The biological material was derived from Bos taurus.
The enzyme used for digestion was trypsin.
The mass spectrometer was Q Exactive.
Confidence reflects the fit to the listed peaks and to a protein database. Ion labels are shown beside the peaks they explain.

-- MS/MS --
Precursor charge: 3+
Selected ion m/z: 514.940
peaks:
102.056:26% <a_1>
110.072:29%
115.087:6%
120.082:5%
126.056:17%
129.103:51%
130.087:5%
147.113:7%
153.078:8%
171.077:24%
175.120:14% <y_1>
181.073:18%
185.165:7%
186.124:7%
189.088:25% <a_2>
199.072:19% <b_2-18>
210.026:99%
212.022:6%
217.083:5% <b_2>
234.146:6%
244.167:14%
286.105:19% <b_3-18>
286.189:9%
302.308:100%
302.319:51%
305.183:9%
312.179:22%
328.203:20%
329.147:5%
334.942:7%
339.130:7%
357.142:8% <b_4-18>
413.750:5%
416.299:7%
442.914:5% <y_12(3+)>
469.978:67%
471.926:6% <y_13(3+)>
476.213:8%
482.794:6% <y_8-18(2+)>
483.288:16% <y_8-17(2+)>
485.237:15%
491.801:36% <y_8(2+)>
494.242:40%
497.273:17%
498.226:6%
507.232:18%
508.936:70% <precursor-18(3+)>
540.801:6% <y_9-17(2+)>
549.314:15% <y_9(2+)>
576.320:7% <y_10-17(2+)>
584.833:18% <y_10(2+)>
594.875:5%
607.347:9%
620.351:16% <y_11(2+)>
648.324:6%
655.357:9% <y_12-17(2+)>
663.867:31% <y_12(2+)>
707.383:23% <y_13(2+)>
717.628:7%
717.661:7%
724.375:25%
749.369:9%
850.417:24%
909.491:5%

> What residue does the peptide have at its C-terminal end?
R = arginine.

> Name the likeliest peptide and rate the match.
ESSAADTRPTVRPR (prob. 99%)